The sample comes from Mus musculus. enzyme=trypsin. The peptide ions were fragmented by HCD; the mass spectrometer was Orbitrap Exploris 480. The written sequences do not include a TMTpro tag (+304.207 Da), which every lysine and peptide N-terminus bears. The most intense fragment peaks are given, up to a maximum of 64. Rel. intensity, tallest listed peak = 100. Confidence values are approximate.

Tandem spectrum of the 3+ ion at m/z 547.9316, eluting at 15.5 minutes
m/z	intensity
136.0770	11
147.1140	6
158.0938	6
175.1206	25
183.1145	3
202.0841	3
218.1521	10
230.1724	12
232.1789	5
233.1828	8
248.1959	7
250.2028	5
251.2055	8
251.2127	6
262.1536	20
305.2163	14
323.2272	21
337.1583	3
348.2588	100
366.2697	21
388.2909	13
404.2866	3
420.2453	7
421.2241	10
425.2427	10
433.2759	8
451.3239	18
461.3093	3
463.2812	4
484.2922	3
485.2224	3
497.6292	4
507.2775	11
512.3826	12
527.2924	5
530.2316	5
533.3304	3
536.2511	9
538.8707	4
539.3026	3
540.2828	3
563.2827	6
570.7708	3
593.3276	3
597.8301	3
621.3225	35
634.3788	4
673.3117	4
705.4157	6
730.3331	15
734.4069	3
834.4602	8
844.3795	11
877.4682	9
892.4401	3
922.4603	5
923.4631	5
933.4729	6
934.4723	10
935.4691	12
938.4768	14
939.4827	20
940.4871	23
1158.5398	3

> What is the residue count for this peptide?
The peptide is 11 residues long.

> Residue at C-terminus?
Arginine, i.e. R.

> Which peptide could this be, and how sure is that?
DSNINGHDYM(ox)R
Probability: 99%
Could also be: n/a

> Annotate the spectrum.
y1 175.1206; y3 485.2224; b1 420.2453; b2 507.2775; b3 621.3225; b4 734.4069; y1-17 158.0938; y3-64 421.2241; y4-64 536.2511; y5-64 673.3117; y6-64 730.3331; y7-64 844.3795; y10-64 1158.5398; b8-17(2+) 570.7708; a3 593.3276; immonium Y 136.0770; cleaved tag 305.2163

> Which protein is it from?
Kinase D-interacting substrate of 220 kDa (Kidins220, E9Q9B7), residues 825 to 835; number of other genes with the same peptide: 1.